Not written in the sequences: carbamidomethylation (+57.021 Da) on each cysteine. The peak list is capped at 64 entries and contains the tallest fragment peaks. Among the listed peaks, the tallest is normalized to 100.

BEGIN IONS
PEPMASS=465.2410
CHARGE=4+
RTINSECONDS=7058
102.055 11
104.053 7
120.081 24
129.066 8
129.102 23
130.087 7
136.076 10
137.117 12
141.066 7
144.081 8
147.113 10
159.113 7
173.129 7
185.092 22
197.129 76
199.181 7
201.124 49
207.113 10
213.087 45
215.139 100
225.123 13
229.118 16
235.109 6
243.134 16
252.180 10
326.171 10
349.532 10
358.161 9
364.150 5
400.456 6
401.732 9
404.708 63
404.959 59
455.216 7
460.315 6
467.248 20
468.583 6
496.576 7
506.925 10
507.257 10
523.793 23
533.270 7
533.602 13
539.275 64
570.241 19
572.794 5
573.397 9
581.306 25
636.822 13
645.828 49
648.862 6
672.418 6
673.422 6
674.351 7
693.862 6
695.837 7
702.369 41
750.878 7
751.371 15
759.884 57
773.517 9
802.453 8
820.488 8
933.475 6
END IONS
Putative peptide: ELPDLEDLMKRENQK (confidence 99%)
Modified residues: none; Elemental formula: C78H132N22O28S; Monoisotopic mass: 1856.9302 Da; Mass error: +2.5 ppm; Organism: Homo sapiens; Order not shown by the fragments: E1-L2, K10-Q14
Explained peaks: 215.139: a2, 539.275: y13+++, 404.708: y13++++, 404.959: y13++++ 13C, 759.884: y12++, 201.124: int DL-CO, 645.828: y10++, 213.087: int PD, 702.369: y11++, 581.306: y9++, 129.102: y1-H2O, 523.793: y8++, 185.092: int PD-CO, 467.248: y7++, 570.241: int PDLED, 243.134: b2, 229.118: int DL, 751.371: y12-NH3++, 636.822: y10-H2O++, 225.123: b2-H2O, 102.055: a1, 507.257: y12+++ 13C, 326.171: int LPD, 349.532: y8+++, 506.925: y12+++, 147.113: y1, 401.732: y6++, 358.161: int DLE, 802.453: y6, 130.087: y1-NH3, 750.878: y12-H2O++, 104.053: imm(M), 455.216: b4, 468.583: y11+++, 693.862: y11-NH3++, 572.794: y9-NH3++

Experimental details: The sample was taken from Homo sapiens. Conditions of this sample: material: prostate tissue, FFPE radical prostatectomy; extract: whole cell protein extract, FASP digest; method: super-SILAC spike-in, SAX fractionation, Q Exactive. The protein sample was treated with trypsin for digestion. Fragmentation: HCD.